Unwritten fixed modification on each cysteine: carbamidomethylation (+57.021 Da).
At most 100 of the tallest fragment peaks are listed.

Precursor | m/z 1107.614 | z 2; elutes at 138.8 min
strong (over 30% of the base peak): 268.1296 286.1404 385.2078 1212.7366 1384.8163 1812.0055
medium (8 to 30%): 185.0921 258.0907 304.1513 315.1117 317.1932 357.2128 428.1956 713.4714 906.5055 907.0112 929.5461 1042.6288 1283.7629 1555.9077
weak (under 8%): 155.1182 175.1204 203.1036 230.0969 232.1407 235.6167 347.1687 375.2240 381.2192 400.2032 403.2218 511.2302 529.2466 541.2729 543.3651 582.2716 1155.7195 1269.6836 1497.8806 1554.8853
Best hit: TTTVPCGLTAGLLTDAVLIAAR 0.99
Bond coverage: 14 of 21
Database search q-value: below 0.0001
From protein: N5-carboxyaminoimidazole ribonucleotide synthase (purK, A1B449)
Protein positions: 213-234
Measured neutral mass: 2213.213 Da
Peak identities: 175.1204 = y1, 185.0921 = b2-H2O, 203.1036 = b2, 230.0969 = int PC-CO, 258.0907 = int PC, 286.1404 = b3-H2O, 304.1513 = b3, 315.1117 = int PCG, 317.1932 = y3, 375.2240 = a4, 385.2078 = b4-H2O, 403.2218 = b4, 428.1956 = int PCGL, 529.2466 = int PCGLT, 543.3651 = y5, 713.4714 = y7, 906.5055 = y18^2, 907.0112 = y18^2 13C, 929.5461 = y9, 1042.6288 = y10, 1155.7195 = y11, 1212.7366 = y12, 1283.7629 = y13, 1384.8163 = y14, 1497.8806 = y15, 1812.0055 = y18

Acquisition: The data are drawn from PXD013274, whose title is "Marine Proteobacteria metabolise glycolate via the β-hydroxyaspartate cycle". The biological material was derived from Paracoccus denitrificans PD1222. Protein cleavage by trypsin. Spectra from Q Exactive.